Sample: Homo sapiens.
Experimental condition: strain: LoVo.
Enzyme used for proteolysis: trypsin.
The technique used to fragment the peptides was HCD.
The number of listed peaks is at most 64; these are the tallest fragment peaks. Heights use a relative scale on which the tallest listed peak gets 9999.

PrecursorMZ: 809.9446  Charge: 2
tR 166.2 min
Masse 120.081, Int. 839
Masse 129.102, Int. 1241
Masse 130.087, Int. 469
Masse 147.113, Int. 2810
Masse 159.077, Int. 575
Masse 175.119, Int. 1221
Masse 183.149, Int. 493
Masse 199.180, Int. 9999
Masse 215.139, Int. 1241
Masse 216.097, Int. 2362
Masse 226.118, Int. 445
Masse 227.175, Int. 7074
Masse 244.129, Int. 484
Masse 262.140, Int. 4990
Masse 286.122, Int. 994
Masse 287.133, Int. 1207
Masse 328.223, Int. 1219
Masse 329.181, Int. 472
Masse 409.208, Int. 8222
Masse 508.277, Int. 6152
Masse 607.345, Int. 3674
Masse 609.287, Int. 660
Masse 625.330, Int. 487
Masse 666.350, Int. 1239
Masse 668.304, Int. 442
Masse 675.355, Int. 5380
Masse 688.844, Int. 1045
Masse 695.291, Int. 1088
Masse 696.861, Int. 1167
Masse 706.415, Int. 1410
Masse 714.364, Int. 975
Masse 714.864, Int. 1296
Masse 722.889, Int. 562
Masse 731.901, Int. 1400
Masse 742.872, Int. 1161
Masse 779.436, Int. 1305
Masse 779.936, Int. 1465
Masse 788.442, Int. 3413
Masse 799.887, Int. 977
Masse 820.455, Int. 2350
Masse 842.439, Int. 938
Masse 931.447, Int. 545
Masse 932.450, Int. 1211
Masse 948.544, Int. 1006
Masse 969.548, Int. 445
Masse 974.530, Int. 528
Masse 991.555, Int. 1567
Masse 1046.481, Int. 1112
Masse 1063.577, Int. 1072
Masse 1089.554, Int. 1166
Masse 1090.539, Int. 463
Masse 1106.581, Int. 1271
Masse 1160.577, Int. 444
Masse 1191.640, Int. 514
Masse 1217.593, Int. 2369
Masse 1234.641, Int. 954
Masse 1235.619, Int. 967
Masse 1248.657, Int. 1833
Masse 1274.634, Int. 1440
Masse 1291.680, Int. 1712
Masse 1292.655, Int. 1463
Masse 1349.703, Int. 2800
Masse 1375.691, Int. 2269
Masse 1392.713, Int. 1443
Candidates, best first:
* ILTGGADK(+43.01)NVVVFDK (0.80)
* (+43.01)-ILTGGADKNVVVFDK (0.15)
Protein match: Pre-mRNA-processing factor 19 (PRPF19, Q9UMS4); Residues: 237-251; Observed mass: 1617.875 Da
Peak annotations (best match): 147.113 is y1, 262.140 is y2, 409.208 is y3, 508.277 is y4, 607.345 is y5, 706.415 is y6, 820.455 is y7, 991.555 is y8, 1106.581 is y9, 1234.641 is y11, 1392.713 is y13, 696.861 is y13(2+), 227.175 is b2, 328.223 is b3, 129.102 is y1-18, 130.087 is y1-17, 244.129 is y2-18, 974.530 is y8-17, 1089.554 is y9-17, 1274.634 is y12-17, 1375.691 is y13-17, 199.180 is a2, 159.077 is internal TG, 215.139 is internal LT, 216.097 is internal TGG, 287.133 is internal DK(+43.01), 329.181 is internal LTGG, 120.081 is Imm-F